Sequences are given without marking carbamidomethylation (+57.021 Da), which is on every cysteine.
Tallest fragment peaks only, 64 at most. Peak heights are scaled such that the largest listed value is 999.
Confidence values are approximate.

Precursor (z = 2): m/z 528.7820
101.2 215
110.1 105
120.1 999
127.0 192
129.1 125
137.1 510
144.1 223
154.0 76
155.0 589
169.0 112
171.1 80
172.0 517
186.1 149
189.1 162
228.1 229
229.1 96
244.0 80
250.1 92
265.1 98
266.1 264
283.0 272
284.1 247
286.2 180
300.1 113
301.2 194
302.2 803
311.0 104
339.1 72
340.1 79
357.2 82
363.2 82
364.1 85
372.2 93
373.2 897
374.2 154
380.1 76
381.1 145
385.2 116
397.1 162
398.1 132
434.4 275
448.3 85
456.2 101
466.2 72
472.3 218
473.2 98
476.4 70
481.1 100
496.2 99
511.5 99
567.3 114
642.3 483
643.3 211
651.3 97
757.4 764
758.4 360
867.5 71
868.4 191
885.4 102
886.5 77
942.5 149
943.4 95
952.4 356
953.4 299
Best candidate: NGQDLGVAFK[Label:13C(6)15N(2)]
Chance of being right: 99%
Modified residues: a heavy SILAC label on K10
Chemical formula: C40[13C]6H73N11[15N]2O15
Matched intensity: 59%
Bonds covered: 7 of 9
From protein: Heterogeneous nuclear ribonucleoprotein U (HNRNPU, Q00839)
Location: 424-433
Observed mass: 1055.549 Da
Order not shown by the fragments: L5-G6, F9-K10
Fragment matches: 120.1 = imm(F); 373.2 = y3; 302.2 = y2; 757.4 = y7; 155.0 = y1 or b2-NH3; 172.0 = b2; 137.1 = y1-H2O; 642.3 = y6; 758.4 = y7 M+1; 283.0 = b3-NH3; 144.1 = a2; 472.3 = y4; 643.3 = y6 M+1; 868.4 = y8-NH3; 397.1 = b4-H2O; 374.2 = y3 M+1; 942.5 = y9; 567.3 = b6-H2O; 300.1 = b3; 885.4 = y8 or b9-NH3; 943.4 = y9 M+1; 154.0 = b2-H2O; 867.5 = y8-H2O

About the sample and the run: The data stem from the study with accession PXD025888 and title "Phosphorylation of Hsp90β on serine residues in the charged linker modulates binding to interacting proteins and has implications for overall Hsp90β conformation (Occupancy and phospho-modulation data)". The sample is from Homo sapiens. Measured on Orbitrap Fusion. Low-resolution MS/MS; allow 0.5 m/z on fragment masses.